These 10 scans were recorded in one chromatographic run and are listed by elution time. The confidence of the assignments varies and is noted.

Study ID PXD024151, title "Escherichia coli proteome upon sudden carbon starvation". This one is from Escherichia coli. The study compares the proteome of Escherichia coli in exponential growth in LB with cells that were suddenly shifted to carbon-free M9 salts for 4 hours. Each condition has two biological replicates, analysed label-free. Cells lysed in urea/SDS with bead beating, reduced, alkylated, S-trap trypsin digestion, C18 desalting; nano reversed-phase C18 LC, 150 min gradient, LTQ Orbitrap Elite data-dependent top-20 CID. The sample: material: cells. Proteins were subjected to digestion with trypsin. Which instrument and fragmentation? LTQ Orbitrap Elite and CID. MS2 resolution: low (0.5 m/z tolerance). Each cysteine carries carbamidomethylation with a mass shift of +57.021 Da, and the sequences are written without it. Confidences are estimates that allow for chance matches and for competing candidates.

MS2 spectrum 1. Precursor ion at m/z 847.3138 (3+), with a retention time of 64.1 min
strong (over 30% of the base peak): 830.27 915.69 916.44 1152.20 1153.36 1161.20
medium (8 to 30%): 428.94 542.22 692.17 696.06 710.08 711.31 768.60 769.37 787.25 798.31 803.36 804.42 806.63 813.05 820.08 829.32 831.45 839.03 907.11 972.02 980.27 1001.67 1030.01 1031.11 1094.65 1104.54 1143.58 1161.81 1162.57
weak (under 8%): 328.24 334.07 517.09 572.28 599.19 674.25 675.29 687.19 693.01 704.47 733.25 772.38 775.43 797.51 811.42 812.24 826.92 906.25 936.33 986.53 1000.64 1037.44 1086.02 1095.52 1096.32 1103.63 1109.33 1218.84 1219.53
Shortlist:
* SMDM(ox)TQPEGEHSAHEGMEGMDMS (possible, 55%)
* SM(ox)DMTQPEGEHSAHEGMEGMDMS (possible, 45%)
Too few site-determining ions to place the modification firmly.
Source protein: Cytochrome bo(3) ubiquinol oxidase subunit 2 (cyoA, P0ABJ1)
Fragment matches for the leading candidate: b6-18 (692.17); b6-18 M+1 (693.01); y13^2 or b6 (710.08); y17-18^2 (907.11); y17^2 (915.69); y18^2 (980.27); b20-18^2 (1086.02); b21-18^2 (1143.58); b21^2 (1152.20); y21^2 (1161.20)

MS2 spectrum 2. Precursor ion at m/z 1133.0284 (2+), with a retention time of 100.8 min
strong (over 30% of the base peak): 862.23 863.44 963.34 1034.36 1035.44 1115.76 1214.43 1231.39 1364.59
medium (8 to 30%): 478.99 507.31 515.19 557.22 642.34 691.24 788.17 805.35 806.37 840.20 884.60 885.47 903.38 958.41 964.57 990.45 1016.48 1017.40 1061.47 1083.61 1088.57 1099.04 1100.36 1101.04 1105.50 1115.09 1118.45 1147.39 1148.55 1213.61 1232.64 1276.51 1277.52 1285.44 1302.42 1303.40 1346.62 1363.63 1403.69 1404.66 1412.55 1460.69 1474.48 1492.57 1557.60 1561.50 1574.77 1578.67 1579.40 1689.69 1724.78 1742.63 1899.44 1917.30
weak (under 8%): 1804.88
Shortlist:
* N(-nh3)GANAIYSGASEIATGNNDLSSR (unlikely, 20%)
* NGAN(-nh3)AIYSGASEIATGNNDLSSR (unlikely, 20%)
* other (possible, 60%)
Too few site-determining ions to place the modification firmly.
Fragment matches for the leading candidate: b6-17 (507.31); y6 (691.24); y7-17 (788.17); y7 (805.35); y8 (862.23); y9 (963.34); y10 (1034.36); y10 M+1 (1035.44); b12-18 (1100.36); b12 (1118.45); y11 (1147.39); b13-17 (1214.43); b13 (1231.39); y12 (1276.51); y12 M+1 (1277.52); b14-17 (1285.44); b14 (1302.42); y13 (1363.63); b15 (1403.69); b15 M+1 (1404.66); b16 (1460.69); y15-17 (1474.48); b17-17 (1557.60); b17 (1574.77); y16 (1578.67)

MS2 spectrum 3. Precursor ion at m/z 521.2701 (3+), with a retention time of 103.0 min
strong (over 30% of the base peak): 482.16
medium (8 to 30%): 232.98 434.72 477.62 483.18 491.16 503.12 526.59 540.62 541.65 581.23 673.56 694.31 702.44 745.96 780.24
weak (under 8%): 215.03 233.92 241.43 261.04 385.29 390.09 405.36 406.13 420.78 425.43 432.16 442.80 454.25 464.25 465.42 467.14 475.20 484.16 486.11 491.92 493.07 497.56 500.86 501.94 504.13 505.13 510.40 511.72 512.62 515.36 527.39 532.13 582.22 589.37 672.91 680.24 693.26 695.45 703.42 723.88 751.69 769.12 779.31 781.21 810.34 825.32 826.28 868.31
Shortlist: unidentified

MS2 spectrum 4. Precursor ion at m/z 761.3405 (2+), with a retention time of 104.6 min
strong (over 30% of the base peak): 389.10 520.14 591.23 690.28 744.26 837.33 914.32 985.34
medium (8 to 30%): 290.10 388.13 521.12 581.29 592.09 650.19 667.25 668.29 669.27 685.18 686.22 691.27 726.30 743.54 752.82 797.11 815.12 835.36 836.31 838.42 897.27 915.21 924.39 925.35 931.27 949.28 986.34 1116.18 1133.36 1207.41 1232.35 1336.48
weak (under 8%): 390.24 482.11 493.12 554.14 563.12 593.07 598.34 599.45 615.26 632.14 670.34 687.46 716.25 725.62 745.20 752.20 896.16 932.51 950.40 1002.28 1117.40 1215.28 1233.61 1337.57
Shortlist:
* ANEN(-nh3)GESFVAMVDR (possible, 60%)
* AN(-nh3)ENGESFVAMVDR (unlikely, 10%)
* other (unlikely, 30%)
Too few site-determining ions to place the modification firmly.
Fragment matches for the leading candidate: y2 (290.10); y3 (389.10); y3 M+1 (390.24); y4 (520.14); y4 M+1 (521.12); y5 (591.23); y5 M+1 (592.09); b7-18 (667.25); b7 (685.18); y6 (690.28); y6 M+1 (691.27); precursor-18^2 (752.20); b8-17 (815.12); y7 (837.33); y7 M+1 (838.42); b9-17 (914.32); b9-17 M+1 (915.21); y8 (924.39); y8 M+1 (925.35); b9 (931.27); b10-17 (985.34); b10-17 M+1 (986.34); b10 (1002.28); b11 (1133.36); y11 (1207.41); b12-17 (1215.28); b12 (1232.35); y12 (1336.48); y12 M+1 (1337.57)

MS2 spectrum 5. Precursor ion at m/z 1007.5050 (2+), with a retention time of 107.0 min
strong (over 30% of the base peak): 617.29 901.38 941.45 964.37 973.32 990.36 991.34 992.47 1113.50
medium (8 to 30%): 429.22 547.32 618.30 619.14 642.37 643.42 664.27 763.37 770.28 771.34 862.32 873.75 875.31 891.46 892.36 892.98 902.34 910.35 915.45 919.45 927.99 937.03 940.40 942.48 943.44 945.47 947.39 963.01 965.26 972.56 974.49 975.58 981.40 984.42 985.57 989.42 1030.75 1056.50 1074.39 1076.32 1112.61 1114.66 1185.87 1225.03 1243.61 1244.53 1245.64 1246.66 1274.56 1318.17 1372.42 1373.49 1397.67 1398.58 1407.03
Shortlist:
* LVEYHQ(deam)MTAPLIGYYSK (likely, 65%)
* other (unlikely, 35%)
Fragment matches: y5 (617.29); y5 M+1 (618.30); b5 (642.37); b6 (771.34); y15^2 (901.38); b7 (902.34); y8 (940.40); b9-18 (1056.50); b9 (1074.39); y10 (1112.61); y11 (1243.61); b12 (1397.67); b12 M+1 (1398.58)

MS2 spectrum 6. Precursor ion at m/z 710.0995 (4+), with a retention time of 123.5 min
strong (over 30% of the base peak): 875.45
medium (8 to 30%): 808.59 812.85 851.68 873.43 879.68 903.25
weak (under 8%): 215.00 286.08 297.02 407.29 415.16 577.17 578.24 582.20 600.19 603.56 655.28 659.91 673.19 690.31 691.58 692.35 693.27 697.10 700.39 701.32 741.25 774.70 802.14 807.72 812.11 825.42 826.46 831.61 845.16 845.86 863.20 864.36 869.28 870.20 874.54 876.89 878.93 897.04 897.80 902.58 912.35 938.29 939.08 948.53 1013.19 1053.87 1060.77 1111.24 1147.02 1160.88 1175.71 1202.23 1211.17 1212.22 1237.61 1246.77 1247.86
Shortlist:
* TLAEGQNVEFEIQDGQKGPAAVNVTAI and a calcium ion in place of two protons (+37.947 Da), position not fixed by the fragments (possible, 40%)
* other (possible, 60%)
Fragment matches: b2 (215.00); b4 (415.16); y18^2 (948.53); y19^2 (1013.19)

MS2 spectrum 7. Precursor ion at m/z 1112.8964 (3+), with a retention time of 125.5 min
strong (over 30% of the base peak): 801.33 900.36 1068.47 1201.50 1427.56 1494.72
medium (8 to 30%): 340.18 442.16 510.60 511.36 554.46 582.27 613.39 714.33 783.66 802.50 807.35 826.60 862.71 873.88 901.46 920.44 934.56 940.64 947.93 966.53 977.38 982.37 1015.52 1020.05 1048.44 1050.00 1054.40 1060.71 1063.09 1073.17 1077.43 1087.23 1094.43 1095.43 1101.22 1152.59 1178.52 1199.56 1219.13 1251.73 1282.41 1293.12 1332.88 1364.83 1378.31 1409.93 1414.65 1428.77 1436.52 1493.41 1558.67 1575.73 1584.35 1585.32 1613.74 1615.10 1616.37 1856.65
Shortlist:
* WNRLAPVSSPDGVAGGFAGISN(deam)DSLIFAGGAGFK (unlikely, 15%)
* WN(deam)RLAPVSSPDGVAGGFAGISNDSLIFAGGAGFK (unlikely, 10%)
* WNRLAPVSSPDGVAGGFAGISNDSLIFAGGAGFK selected as M+1 (unlikely, 5%)
* other (likely, 70%)
The extra dalton could be deamidation or an isotope peak.
Fragment matches for the leading candidate: a5 (613.39); b19^2 (920.44); b20^2 (977.38); y33^2 (1575.73)

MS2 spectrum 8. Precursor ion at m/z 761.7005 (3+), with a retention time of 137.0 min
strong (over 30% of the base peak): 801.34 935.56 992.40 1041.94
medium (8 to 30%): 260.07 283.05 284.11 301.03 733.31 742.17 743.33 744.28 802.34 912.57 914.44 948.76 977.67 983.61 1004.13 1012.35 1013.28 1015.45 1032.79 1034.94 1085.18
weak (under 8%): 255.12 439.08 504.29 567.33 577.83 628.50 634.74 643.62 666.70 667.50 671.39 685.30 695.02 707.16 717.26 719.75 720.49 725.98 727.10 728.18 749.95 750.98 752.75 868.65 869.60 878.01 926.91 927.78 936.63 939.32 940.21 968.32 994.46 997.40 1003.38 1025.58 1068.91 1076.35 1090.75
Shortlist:
* NSVIDEVVVCDTIPLSDEIK, carrying a calcium ion in place of two protons (+37.947 Da) at an undetermined site (probable, 90%)
Source protein: Ribose-phosphate pyrophosphokinase (prs, P0A719)
Fragment matches: y2 (260.07); b3-18 (283.05); b3 (301.03); y4 (504.29); b11^2 (634.74); b12^2 (685.30); b13^2 (742.17); y7 (801.34); y7 M+1 (802.34); y15^2 (878.01); y8 (914.44); y16^2 (935.56); y17^2 (992.40); b18-18^2 (1003.38); b18^2 (1012.35); y9 (1015.45); y18^2 (1041.94); b19^2 (1068.91); y19^2 (1085.18)

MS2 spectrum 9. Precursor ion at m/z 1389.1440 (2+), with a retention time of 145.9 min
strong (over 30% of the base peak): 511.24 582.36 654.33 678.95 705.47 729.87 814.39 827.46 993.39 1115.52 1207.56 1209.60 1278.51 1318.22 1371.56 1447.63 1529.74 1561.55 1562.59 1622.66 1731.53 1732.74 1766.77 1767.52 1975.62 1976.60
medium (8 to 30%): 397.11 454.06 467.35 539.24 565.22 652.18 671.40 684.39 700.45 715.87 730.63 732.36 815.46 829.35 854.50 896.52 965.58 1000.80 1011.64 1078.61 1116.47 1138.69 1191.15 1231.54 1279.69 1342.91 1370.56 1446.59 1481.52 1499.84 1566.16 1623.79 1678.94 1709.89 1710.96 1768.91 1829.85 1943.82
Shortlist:
* YMMDQN(deam)NIGSGSTVAELMESASISLK (unlikely, 35%)
* YMMDQNN(deam)IGSGSTVAELMESASISLK (unlikely, 35%)
* YMMDQ(deam)NNIGSGSTVAELMESASISLK (unlikely, 15%)
Too few site-determining ions to place the modification firmly.
Source protein: Methyl-accepting chemotaxis protein I (tsr, P02942)
Fragment matches for the leading candidate: b5-17 (652.18); y7 (705.47); y9 (965.58); b8-18 (993.39); y10 (1078.61); y11 (1207.56); y12 (1278.51); y12 M+1 (1279.69); b14-18 (1481.52); y16 (1622.66); y16 M+1 (1623.79); y17 (1709.89); y17 M+1 (1710.96); y18 (1766.77); b18 (1943.82)

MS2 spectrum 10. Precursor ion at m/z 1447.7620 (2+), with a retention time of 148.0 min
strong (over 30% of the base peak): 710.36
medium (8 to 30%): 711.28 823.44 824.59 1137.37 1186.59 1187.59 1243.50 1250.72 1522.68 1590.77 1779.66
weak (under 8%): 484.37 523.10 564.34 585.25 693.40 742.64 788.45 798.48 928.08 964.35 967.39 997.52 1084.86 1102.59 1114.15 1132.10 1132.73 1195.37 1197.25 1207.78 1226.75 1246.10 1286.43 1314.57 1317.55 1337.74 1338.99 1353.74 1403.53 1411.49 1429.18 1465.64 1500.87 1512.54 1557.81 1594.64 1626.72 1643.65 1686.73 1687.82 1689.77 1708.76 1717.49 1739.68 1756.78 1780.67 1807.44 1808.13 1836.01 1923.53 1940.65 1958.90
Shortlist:
* SMAAQAVEQVVEQGQSLSNILPPLQQK selected as M+1 (probable, 85%)
* other (unlikely, 15%)
Mods: none; Molecular formula: C124H209N35O42S; Source protein: Ribosomal RNA small subunit methyltransferase B (rsmB, Q8XEE5); Residues the ladder does not order: S1-E8, Q9-V11, S18-I20, P22-K27
Fragment matches: y6-17 (693.40); y6 (710.36); y6 M+1 (711.28); b8 (788.45); y7 (823.44); b10-18 (997.52); y10 (1137.37); b12 (1243.50); y11 (1250.72); y12 (1337.74); b13-18 (1353.74); b14-17 (1411.49); y13 (1465.64); y14 (1522.68); b16-17 (1626.72); b16 (1643.65); b17-17 (1739.68); b17 (1756.78); y16 (1779.66); y16 M+1 (1780.67)